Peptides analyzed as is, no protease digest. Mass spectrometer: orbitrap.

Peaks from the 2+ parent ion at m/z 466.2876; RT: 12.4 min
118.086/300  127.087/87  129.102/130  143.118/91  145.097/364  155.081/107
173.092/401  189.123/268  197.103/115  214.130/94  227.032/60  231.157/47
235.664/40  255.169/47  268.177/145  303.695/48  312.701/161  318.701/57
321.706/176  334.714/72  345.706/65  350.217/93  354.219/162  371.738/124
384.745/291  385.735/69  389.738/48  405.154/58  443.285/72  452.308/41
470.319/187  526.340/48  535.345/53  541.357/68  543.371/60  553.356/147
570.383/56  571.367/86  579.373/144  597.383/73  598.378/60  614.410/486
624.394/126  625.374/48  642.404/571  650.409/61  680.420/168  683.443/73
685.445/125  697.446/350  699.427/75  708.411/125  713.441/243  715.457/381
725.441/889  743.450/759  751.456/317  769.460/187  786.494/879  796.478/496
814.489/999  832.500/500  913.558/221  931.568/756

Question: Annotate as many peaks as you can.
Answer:
118.09 y1
145.10 internal-TA-CO
155.08 internal-TA-H2O
173.09 internal-TA
189.12 y2
197.10 b2-NH3
214.13 b2
235.66 b4++
312.70 b6-H2O++
321.71 b6++
452.31 b4-H2O
470.32 b4
543.37 a5
553.36 b5-H2O
571.37 b5
614.41 a6
624.39 b6-H2O
625.37 b6-NH3
642.40 b6
715.46 a7
725.44 b7-H2O
743.45 b7
786.49 a8
796.48 b8-H2O
814.49 b8
931.57 prec

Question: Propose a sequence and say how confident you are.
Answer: GRKKTATAV [99%]

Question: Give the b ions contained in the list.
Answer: b2, b4, b5, b6, b7 and b8.

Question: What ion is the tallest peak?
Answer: Assignment for m/z 814.489: b8, i.e. the first 8 residues (GRKKTATA), charge 1+.

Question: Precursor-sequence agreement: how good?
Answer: With a calculated m/z of 466.2878, the error comes to -0.4 ppm.